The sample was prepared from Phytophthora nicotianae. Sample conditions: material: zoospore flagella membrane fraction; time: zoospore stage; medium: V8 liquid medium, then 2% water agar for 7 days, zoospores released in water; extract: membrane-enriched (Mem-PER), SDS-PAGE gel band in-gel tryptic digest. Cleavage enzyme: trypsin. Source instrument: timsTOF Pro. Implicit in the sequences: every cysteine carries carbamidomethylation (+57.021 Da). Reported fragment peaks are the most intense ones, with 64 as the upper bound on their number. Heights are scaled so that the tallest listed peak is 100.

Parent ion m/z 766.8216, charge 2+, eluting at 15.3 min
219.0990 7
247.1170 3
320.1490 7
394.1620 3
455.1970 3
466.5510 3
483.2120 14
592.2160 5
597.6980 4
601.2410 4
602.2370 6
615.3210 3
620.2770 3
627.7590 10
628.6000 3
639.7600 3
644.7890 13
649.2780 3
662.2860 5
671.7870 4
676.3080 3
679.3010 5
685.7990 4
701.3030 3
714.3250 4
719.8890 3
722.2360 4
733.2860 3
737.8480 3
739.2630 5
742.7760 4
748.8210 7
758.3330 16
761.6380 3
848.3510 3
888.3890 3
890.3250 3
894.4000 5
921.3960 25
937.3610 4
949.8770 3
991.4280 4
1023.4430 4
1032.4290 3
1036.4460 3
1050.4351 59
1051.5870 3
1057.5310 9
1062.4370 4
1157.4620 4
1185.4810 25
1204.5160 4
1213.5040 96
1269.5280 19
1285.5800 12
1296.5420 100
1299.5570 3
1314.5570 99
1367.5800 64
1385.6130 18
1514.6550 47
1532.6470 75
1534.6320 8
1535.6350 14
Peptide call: IDREEDYEYTAE
Match confidence: 0.99
Also possible: n/a
Chemical formula: C65H93N15O28
Monoisotopic mass: 1531.6314 Da
Intensity explained: 65%
Neutral mass: 1531.629 Da
Cleavage: one end was not made by the enzyme
Residues whose order the peaks leave open: I1-D6
Fragment ions:
ion	m/z
y2	219.0990
y3	320.1490
y4	483.2120
b6	758.3330
b7	921.3960
b8	1050.4351
b9	1213.5040
b10	1314.5570
b11	1385.6130
b8-H2O	1032.4290
b10-H2O	1296.5420
b11-H2O	1367.5800
prec	1532.6470
internal-EYT	394.1620